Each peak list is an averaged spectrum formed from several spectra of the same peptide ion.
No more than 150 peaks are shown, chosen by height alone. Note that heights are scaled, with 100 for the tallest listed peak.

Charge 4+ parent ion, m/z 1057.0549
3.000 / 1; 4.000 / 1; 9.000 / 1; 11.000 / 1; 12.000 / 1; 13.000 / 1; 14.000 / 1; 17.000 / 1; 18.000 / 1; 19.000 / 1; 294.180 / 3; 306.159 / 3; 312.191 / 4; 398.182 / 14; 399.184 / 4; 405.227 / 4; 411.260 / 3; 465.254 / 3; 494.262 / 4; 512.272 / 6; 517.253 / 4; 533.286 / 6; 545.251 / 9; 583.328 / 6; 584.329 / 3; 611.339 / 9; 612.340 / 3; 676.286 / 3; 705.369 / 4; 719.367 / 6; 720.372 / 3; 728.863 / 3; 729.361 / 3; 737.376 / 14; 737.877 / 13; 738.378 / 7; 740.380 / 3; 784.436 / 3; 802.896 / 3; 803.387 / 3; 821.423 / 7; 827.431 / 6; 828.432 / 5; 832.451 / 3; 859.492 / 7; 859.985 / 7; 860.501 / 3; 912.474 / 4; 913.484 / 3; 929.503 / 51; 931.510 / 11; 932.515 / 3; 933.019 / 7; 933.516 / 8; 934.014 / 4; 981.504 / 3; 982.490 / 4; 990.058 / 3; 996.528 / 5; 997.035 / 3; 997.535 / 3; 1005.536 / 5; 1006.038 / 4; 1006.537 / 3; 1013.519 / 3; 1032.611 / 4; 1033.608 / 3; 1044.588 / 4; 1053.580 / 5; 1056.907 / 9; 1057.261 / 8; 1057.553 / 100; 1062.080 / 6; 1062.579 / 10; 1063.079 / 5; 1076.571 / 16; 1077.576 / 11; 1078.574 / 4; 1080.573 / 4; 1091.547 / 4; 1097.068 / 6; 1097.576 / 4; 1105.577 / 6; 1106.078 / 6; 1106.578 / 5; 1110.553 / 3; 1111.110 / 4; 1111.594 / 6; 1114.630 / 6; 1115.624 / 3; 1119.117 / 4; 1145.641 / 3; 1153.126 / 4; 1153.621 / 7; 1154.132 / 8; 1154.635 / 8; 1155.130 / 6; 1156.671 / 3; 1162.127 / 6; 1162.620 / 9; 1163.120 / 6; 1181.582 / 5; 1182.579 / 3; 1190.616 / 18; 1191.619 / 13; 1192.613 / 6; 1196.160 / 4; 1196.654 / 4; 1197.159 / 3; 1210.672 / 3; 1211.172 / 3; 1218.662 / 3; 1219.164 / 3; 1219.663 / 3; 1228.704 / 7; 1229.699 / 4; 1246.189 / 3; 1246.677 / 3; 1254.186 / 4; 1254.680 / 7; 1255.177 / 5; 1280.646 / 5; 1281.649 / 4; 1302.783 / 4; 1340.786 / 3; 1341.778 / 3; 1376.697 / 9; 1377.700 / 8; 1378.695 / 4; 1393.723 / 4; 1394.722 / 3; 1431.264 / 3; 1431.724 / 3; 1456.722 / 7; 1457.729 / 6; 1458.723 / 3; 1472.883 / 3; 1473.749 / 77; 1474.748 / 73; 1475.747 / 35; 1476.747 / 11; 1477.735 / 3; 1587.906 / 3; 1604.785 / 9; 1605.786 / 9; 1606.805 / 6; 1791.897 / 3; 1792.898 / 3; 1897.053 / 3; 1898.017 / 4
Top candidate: AEPTLVENQQAVIEYR[+0.9840]PLGTILAIMPWNFPLWQVMR
Confidence: good
Lower-ranked matches: AEPTLVEN[+0.9840]QQAVIEYRPLGTILAIMPWNFPLWQVMR, speculative
Same sequence; the site is what is uncertain.
Chemical formula: C196H302N48O52S2; Calculated monoisotopic mass: 4224.1904 Da; Protein match: Succinate semialdehyde dehydrogenase [NAD(P)+] Sad (sad, P76149); Residues: 110-145; Species: Escherichia coli; Residues whose order the peaks leave open: A1-L5, N8-Q9, E14-A23, M35-R36
Identified fragments, assuming the first: y2 at 306.159, y3 at 405.227, y4 at 533.286, y5 at 719.367, y6 at 832.451, y7 at 929.503, y7(2+) at 465.254, y8 at 1076.571, y9 at 1190.616, y10 at 1376.697, y11 at 1473.749, y11(2+) at 737.376, y12 at 1604.785, y12(2+) at 802.896, b5 at 512.272, b6 at 611.339, b7 at 740.380, b9 at 982.490, b10 at 1110.553, b11 at 1181.582, b12 at 1280.646, b13 at 1393.723, b23(2+) at 1254.680, y7-NH3 at 912.474, y11-NH3 at 1456.722, y11-NH3(2+) at 728.863, b5-H2O at 494.262, b20-H2O(2+) at 1097.068, int. PTL-H2O at 294.180, int. PTL at 312.191, int. PWN at 398.182, int. PTLV at 411.260, int. PWNF at 545.251, int. PWN+i at 399.184, b6+i at 612.340, y5+i at 720.372, y11-NH3(2+)+i at 729.361, y11(2+)+i at 737.877, y11(2+)+2i at 738.378, y12(2+)+i at 803.387, y7-NH3+i at 913.484, y8+i at 1077.576, y8+2i at 1078.574, b20-H2O(2+)+i at 1097.576, b11+i at 1182.579, y9+i at 1191.619, y9+2i at 1192.613, b23(2+)+i at 1255.177, b12+i at 1281.649, y10+i at 1377.700, y10+2i at 1378.695, b13+i at 1394.722, y11-NH3+i at 1457.729, y11-NH3+2i at 1458.723, y11+i at 1474.748, y11+2i at 1475.747, y11+3i at 1476.747, y12+i at 1605.786, y12+2i at 1606.805

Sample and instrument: Material from Escherichia coli was analysed. Note that fragmentation was by HCD.